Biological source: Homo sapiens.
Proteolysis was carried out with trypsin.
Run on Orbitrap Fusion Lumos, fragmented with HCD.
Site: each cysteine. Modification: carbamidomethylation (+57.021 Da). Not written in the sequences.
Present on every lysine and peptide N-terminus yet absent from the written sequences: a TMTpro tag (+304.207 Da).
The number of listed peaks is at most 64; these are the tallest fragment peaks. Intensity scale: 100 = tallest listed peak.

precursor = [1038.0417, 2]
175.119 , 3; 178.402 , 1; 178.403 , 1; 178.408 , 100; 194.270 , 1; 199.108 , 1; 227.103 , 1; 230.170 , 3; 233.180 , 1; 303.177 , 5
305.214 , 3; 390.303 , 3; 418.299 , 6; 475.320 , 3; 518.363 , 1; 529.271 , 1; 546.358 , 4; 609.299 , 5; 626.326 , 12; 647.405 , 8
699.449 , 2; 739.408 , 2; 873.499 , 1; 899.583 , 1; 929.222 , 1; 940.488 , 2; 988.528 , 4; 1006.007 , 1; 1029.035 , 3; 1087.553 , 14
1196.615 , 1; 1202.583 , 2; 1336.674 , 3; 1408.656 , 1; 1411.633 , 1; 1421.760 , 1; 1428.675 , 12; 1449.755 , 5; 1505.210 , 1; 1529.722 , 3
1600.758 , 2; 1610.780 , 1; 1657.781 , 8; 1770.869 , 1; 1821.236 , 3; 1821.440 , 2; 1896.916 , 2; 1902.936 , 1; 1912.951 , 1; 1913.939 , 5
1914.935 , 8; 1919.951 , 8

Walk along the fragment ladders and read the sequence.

The precursor ion (m/z 1038.0417, charge 2+) has a neutral mass of 2074.069 Da.

y series, C-terminal residue first, counted from water plus a proton (19.018):
y1 175.119: +156.101 = R
y2 303.177: +128.058 = Q
y4 529.271: +226.094 = a mass that would fit E + P
y5 626.326: +97.055 = P
y6 739.408: +113.082 = L/I
y8 940.488: +201.080 = a mass that would fit N + S
y9 1087.553: +147.065 = F
y10 1202.583: +115.030 = D
y12 1428.675: +226.092 = a mass that would fit E + P
y13 1529.722: +101.047 = T
y14 1600.758: +71.036 = A
y15 1657.781: +57.023 = G
MH+ exceeds the last y ion by 417.30, corresponding to L/I with the terminal +304.21

b series read N-terminus first; origin at a proton (1.007):
b1 418.299: +417.292 = L/I with the terminal +304.21
b2 475.320: +57.021 = G
b3 546.358: +71.038 = A
b4 647.405: +101.047 = T
b6 873.499: +226.094 = a mass that would fit E + P
b7 988.528: +115.029 = D
b? 1336.674: +348.146 = unidentified residues
b? 1449.755: +113.081 = L/I

What the steps support is LGAT<gap 226.094>DF<gap 201.080>LP<gap 226.094>QR; they leave the rest open. Read L as L or I.

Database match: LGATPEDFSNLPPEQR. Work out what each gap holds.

Gap 226.094 -> PE (226.095)
Gap 201.080 -> SN (201.075)
Gap 226.094 -> PE (226.095)
Its calculated mass is 2074.066 Da, and the precursor gives 2074.069.

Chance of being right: 0.99
Peak assignments: {"175.119": "y1", "199.108": "int(TP)", "227.103": "int(PE)", "303.177": "y2", "305.214": "cleaved tag", "390.303": "a1", "418.299": "b1", "475.320": "b2", "518.363": "a3", "529.271": "y4", "546.358": "b3", "609.299": "y5-NH3", "626.326": "y5", "647.405": "b4", "739.408": "y6", "873.499": "b6", "940.488": "y8", "988.528": "b7", "1029.035": "parent-H2O²⁺", "1087.553": "y9", "1202.583": "y10", "1336.674": "b10", "1421.760": "a11", "1428.675": "y12", "1449.755": "b11", "1529.722": "y13", "1600.758": "y14", "1657.781": "y15"}